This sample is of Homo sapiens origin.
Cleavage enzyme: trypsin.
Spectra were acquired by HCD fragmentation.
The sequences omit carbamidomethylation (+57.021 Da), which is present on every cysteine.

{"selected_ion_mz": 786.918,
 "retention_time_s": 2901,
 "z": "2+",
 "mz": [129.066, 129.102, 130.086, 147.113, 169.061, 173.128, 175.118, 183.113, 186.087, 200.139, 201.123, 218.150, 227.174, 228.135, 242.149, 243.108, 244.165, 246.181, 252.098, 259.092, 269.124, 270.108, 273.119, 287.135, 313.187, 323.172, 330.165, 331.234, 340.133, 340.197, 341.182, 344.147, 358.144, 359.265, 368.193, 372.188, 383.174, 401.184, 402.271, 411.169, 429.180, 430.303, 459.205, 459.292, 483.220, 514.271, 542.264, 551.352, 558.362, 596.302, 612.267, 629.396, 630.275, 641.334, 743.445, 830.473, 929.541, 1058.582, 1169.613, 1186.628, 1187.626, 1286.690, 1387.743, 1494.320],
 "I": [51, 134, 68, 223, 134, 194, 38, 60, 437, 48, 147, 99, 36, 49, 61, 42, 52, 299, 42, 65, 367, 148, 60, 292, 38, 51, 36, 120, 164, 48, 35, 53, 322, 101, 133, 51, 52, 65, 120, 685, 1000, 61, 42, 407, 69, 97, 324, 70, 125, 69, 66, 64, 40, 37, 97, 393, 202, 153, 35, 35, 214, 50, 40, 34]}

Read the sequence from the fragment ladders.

The precursor is at m/z 786.918, its charge is 2+, and its neutral mass is 1571.821 Da.

y ions: C-terminus first, starting mass water plus a proton (19.018):
y1 147.113: +128.095 = K
y2 218.150: +71.037 = A
y3 331.234: +113.084 = L/I
y4 402.271: +71.037 = A
y5 459.292: +57.021 = G
y6 558.362: +99.070 = V
y7 629.396: +71.034 = A
y8 743.445: +114.049 = N
y9 830.473: +87.028 = S
y10 929.541: +99.068 = V
y11 1058.582: +129.041 = a mass that would fit E
y12 1187.626: +129.044 = E
y13 1286.690: +99.064 = V
y14 1387.743: +101.053 = T
Remainder from the last y ion to MH+: 185.09 = tentatively A + N, or G + Q, order unknown

Start at 1.007 (a proton) and follow the b series from the N-terminus:
b2 186.087: +185.080 = tentatively A + N, or G + Q, order unknown
b3 287.135: +101.048 = T

Partial sequence: <gap 185.080>TVE<gap 129.041>VSNAVGALAK. Any L could be I.

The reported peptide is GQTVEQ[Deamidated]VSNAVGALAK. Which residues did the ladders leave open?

185.080: GQ, 185.080 by calculation
129.041: Q[Deamidated], 129.043 by calculation
Whole peptide: calculated 1571.816 Da, measured 1571.821.

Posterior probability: 99%
Matched peaks:
m/z 186.087: b2
m/z 459.292: y5
m/z 830.473: y9
m/z 269.124: b3-H2O
m/z 287.135: b3
m/z 147.113: y1
m/z 1187.626: y12
m/z 929.541: y10
m/z 1058.582: y11
m/z 270.108: b3-NH3
m/z 201.123: y2-NH3
m/z 169.061: b2-NH3
m/z 129.102: y1-H2O
m/z 368.193: b4-H2O
m/z 558.362: y6
m/z 331.234: y3
m/z 402.271: y4
m/z 218.150: y2
m/z 743.445: y8
m/z 130.086: y1-NH3
m/z 259.092: int. EQ[Deamidated]
m/z 629.396: y7
m/z 242.149: int. GAL
m/z 273.119: int. SNA
m/z 372.188: int. VSNA
m/z 129.066: int. GA
m/z 1286.690: y13
m/z 228.135: int. AVG
m/z 200.139: y2-H2O
m/z 459.205: int. TVEQ[Deamidated]
m/z 1387.743: y14
m/z 313.187: int. GALA
m/z 330.165: int. TVE
m/z 1169.613: y12-H2O